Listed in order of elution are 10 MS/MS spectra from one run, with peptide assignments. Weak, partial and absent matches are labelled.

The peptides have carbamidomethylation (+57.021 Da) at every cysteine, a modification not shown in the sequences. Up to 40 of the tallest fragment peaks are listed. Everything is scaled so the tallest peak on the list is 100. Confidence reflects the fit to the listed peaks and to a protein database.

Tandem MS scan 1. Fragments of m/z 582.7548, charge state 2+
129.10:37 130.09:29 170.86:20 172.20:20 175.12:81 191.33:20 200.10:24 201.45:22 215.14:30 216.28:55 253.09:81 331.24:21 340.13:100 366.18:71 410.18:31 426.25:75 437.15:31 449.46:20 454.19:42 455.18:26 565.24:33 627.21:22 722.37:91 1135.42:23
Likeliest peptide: unassigned

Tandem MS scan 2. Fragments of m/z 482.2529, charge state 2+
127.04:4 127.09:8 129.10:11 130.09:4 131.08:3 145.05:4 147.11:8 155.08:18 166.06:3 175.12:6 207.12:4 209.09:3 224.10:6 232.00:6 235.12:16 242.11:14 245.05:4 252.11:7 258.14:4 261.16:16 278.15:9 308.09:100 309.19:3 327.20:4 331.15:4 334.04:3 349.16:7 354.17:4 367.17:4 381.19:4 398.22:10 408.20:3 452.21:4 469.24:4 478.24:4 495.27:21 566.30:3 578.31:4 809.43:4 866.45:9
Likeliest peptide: unknown

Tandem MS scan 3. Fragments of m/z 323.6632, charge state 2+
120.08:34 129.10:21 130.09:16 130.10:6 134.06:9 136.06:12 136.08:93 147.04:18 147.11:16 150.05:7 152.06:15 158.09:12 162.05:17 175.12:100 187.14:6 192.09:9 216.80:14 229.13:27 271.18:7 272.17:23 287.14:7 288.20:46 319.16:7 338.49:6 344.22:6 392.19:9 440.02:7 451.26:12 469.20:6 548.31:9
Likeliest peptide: none found

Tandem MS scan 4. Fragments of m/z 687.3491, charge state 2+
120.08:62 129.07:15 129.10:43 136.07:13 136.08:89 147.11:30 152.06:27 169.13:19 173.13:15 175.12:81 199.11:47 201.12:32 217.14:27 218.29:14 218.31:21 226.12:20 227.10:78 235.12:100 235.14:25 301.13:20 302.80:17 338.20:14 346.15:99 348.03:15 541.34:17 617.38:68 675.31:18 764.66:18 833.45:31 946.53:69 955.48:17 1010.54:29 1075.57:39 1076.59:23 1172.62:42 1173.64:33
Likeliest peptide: no confident match

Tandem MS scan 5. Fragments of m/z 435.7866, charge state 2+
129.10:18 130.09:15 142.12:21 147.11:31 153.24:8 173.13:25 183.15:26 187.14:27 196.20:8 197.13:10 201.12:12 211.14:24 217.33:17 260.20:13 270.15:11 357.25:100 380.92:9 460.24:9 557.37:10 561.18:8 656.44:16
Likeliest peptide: ITVSIPLK
Conf.: 90%
Organism: Proteus mirabilis
Peak labels:
* 129.10 = y1-H2O
* 130.09 = y1-NH3
* 147.11 = y1
* 173.13 = TV-CO internal
* 183.15 = IP-CO internal
* 187.14 = a2
* 197.13 = b2-H2O
* 201.12 = TV internal
* 211.14 = IP internal
* 260.20 = y2
* 357.25 = y3
* 557.37 = y5
* 656.44 = y6

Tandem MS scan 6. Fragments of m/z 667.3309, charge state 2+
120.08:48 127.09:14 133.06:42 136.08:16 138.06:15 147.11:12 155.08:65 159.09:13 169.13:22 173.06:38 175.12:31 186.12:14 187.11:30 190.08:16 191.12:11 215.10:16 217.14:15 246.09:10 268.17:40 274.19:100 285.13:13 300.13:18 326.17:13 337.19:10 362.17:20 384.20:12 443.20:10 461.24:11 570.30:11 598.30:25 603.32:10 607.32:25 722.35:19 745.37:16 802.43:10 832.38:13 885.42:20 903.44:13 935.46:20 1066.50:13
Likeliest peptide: unassigned

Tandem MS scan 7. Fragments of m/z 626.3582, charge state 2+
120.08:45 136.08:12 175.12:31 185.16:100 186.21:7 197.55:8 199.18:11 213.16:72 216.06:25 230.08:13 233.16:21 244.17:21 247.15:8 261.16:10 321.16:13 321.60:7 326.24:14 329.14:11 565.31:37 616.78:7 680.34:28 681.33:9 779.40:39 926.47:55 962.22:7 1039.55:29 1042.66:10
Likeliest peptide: VILEANPTAAPR
Conf.: 45%
Peak labels:
* 175.12 = y1
* 185.16 = a2
* 213.16 = b2
* 326.24 = b3
* 926.47 = y9
* 1039.55 = y10

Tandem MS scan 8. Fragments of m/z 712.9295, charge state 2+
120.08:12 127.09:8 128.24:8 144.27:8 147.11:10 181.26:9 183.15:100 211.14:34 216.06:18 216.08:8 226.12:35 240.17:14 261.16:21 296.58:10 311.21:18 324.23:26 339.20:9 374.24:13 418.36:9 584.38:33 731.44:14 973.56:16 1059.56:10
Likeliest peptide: none found

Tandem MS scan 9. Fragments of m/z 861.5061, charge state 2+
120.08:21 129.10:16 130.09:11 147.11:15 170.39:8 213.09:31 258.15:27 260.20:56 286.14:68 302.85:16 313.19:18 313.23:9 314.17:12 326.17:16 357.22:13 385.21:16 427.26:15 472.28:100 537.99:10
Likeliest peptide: DGIVVNLLLEAIPDLK
Conf.: 90%
Organism: Proteus mirabilis
Peak labels:
* 129.10 = y1-H2O
* 130.09 = y1-NH3
* 147.11 = y1
* 213.09 = PD internal
* 258.15 = a3
* 260.20 = y2
* 286.14 = b3
* 313.19 = VVN internal
* 314.17 = LEA internal
* 326.17 = IPD internal
* 385.21 = b4
* 472.28 = y4

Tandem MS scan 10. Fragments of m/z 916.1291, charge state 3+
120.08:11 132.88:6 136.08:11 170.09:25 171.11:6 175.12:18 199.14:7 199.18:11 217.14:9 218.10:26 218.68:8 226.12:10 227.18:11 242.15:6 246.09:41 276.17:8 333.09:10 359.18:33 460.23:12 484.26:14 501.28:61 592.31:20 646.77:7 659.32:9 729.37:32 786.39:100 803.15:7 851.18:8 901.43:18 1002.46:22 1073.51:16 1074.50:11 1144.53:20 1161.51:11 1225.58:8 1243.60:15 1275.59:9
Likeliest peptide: no confident match

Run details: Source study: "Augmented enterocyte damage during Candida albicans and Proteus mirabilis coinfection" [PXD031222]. Organisms in this study: Candida albicans and Proteus mirabilis HI4320. Recorded for this sample: strain: HI4320; medium: KBM cell culture medium; treatment: none (unconditioned medium); time: 5 h. Digestion protease: trypsin. Instrument | Q Exactive HF.